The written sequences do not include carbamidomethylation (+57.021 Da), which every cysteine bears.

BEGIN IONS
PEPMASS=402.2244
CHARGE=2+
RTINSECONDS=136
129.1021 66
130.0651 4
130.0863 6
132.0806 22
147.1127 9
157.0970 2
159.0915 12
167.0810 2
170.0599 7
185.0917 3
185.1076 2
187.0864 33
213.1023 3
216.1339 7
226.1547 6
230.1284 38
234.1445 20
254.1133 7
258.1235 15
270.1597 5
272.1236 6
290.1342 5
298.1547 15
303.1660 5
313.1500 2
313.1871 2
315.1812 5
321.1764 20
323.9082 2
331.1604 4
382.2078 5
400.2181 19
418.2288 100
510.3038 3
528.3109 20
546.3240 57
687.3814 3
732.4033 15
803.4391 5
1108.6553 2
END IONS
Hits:
- AWKPSSK (99%)
Theoretical neutral mass: 802.4337 Da
Explained intensity: 79%
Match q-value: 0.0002
Assigned peaks: y1 147.1127; y2 234.1445; y3 321.1764; y4 418.2288; y5 546.3240; y6 732.4033; b2 258.1235; y1-H2O 129.1021; y1-NH3 130.0863; y2-H2O 216.1339; y3-H2O 303.1660; y4-H2O 400.2181; y5-H2O 528.3109; a2 230.1284; precursor 803.4391; internal PS-CO 157.0970; internal PS-H2O 167.0810; internal PS 185.0917; internal KP 226.1547; internal PSS-H2O 254.1133; internal PSS 272.1236; internal KPS 313.1871; internal WK 315.1812; imm. W 159.0915

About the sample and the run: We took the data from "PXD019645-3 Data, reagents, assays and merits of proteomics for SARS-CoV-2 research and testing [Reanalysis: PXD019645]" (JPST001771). Experimental condition: material: cells. Digested with trypsin. For these measurements the instrument was Orbitrap Fusion Lumos.